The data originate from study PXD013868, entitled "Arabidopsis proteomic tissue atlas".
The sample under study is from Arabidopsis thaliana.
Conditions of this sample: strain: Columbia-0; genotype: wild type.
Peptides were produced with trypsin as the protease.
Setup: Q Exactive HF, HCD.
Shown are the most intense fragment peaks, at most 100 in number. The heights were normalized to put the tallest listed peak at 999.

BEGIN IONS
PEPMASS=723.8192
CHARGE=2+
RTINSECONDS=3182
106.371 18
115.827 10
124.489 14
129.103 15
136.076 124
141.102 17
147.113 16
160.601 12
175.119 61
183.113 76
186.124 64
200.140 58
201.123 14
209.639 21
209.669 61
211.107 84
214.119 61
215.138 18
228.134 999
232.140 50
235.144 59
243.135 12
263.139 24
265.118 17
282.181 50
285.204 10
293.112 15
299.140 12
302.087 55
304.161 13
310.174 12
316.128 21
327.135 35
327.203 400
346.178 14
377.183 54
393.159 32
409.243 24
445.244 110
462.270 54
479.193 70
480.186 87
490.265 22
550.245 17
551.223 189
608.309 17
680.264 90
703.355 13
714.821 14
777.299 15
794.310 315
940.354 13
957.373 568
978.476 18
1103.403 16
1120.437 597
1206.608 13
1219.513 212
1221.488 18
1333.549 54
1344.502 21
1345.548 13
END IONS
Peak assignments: none made
Best candidate: no reliable match
Precursor neutral mass: 1445.624 Da